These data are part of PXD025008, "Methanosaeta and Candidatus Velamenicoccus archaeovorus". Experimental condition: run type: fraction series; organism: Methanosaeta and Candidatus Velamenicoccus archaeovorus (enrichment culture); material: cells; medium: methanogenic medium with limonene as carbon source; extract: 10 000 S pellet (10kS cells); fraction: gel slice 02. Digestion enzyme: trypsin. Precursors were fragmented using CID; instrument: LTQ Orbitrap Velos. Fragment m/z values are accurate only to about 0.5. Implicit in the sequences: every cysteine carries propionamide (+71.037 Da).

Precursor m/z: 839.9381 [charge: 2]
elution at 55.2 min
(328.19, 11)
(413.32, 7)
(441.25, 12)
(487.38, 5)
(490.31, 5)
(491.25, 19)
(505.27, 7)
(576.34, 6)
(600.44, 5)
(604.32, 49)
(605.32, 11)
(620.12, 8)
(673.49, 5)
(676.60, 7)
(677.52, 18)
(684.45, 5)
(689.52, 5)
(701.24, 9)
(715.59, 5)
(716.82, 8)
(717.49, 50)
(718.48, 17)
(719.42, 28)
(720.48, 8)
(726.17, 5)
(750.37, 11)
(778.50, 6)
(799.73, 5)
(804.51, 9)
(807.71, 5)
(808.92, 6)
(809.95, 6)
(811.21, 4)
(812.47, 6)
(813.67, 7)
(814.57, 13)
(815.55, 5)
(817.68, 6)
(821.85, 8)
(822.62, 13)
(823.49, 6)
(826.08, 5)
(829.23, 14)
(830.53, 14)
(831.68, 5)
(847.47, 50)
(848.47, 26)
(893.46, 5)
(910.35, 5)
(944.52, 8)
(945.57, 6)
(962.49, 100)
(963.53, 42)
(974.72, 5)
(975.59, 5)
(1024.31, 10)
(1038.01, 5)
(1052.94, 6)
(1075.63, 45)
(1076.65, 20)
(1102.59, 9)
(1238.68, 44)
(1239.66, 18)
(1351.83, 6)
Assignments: 490.31 [y_5] | 750.37 [y_7] | 847.47 [y_8] | 962.49 [y_9] | 1075.63 [y_10] | 1238.68 [y_11] | 1351.83 [y_12] | 676.60 [y_12²⁺] | 328.19 [b_3] | 441.25 [b_4] | 604.32 [b_5] | 717.49 [b_6] | 944.52 [y_9-H2O] | 814.57 [b_7-H2O] | 413.32 [a_4] | 576.34 [a_5] | 689.52 [a_6] | 804.51 [a_7] | 605.32 [b_5+i] | 718.48 [b_6+i] | 815.55 [b_7-H2O+i] | 848.47 [y_8+i] | 945.57 [y_9-H2O+i] | 963.53 [y_9+i] | 1076.65 [y_10+i] | 1239.66 [y_11+i]
Proposed peptide: IDVIYIDPPYNTGAK
P(correct): 0.99
Could also be: none in contention
Mods: none; Precursor error: +0.2 ppm; Cleavages seen: 7 of 14; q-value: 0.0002; Precursor neutral mass: 1677.862 Da; Residues the ladder does not order: I1-V3, P9-Y10, N11-K15